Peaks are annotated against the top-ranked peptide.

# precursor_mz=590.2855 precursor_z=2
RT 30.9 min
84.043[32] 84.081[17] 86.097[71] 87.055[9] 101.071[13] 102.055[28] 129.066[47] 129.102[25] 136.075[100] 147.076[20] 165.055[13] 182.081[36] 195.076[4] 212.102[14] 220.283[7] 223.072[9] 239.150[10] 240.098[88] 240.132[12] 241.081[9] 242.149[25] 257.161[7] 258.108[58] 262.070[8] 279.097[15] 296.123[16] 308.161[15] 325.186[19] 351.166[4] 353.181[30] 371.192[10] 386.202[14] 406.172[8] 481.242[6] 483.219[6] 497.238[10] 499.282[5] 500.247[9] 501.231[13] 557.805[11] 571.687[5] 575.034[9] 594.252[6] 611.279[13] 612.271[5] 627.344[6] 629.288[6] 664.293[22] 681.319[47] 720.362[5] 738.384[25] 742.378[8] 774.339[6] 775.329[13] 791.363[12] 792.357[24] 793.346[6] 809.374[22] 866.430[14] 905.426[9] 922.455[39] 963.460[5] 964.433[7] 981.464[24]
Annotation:
136.075 → Imm-Y
240.098 → b2-18
86.097 → Imm-L/I
258.108 → b2
681.319 → y5
922.455 → y7
182.081 → y1
84.043 → Imm-E-18
353.181 → b3-18
102.055 → a1
242.149 → int(QI)
792.357 → y6-17
981.464 → b8-17
664.293 → y5-17
809.374 → y6
84.081 → Imm-K-17
296.123 → y2
279.097 → y2-17
386.202 → int(QKE)
866.430 → b7-18
101.071 → Imm-Q
791.363 → y6-18
371.192 → b3
87.055 → Imm-N
500.247 → int(KEQN)
905.426 → y7-17
241.081 → b2-17
406.172 → y3-18
257.161 → int(QK)
627.344 → b5
481.242 → b4-18
499.282 → int(IQKE)
Possible sequences:
- EQIQKEQNY (firm, 99%)
Elemental formula: C50H78N14O19
Calculated monoisotopic mass: 1178.5568 Da
Precursor error: -0.3 ppm
Share of listed intensity explained: 69%
Source protein: Transmembrane emp24 domain-containing protein 9 (TMED9, Q9BVK6)
Location: 176-184
Neutral mass: 1178.556 Da
Order not fixed by the main ion series: E1-Q2, E6-Q7

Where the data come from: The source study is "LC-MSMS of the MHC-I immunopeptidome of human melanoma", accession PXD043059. The sample derives from Homo sapiens. Sample conditions: extract: MHC class I immunoprecipitated peptides. The peptides were measured without protease digestion. The data come from orbitrap.